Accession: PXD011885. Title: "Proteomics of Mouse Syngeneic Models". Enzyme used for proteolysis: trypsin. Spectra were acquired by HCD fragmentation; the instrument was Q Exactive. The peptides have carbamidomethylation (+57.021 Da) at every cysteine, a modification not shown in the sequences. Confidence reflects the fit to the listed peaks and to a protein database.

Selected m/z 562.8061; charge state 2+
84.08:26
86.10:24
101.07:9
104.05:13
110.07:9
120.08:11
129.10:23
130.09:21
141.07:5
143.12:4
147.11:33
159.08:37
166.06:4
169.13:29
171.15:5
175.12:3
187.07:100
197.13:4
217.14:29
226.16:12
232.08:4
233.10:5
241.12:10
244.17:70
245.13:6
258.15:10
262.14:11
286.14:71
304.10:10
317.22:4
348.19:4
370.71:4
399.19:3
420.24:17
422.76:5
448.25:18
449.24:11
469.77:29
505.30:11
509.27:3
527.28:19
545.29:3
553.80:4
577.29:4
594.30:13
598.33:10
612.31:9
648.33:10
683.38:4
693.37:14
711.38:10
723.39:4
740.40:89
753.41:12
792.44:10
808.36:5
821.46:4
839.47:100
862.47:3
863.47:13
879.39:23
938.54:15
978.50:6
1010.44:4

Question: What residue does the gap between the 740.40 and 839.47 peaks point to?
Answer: gap=99.07; residue=valine (V); residue mass=99.07

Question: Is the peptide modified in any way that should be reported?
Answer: No modification to report.

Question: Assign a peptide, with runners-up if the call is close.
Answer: DAVVGRPPADK
ID confidence: confident
Runners-up: nothing close

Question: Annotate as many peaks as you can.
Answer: 84.08 -> K-17 immonium; 129.10 -> y(1)-18; 130.09 -> y(1)-17; 147.11 -> y(1); 159.08 -> a(2); 187.07 -> b(2); 258.15 -> a(3); 262.14 -> y(2); 286.14 -> b(3); 370.71 -> y(7)^2+; 420.24 -> y(8)^2+; 469.77 -> y(9)^2+; 505.30 -> y(10)^2+; 509.27 -> y(5)-18; 527.28 -> y(5); 553.80 -> prec-18^2+; 598.33 -> b(6); 683.38 -> y(6); 723.39 -> y(7)-17; 740.40 -> y(7); 792.44 -> b(8); 821.46 -> y(8)-18; 839.47 -> y(8); 863.47 -> b(9); 938.54 -> y(9); 978.50 -> b(10)

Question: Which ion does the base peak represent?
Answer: m/z 187.07 is assigned as b(2), that is, the first 2 residues (DA), charge 1+.

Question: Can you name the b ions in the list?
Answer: b2, b3, b6, b8, b9 and b10.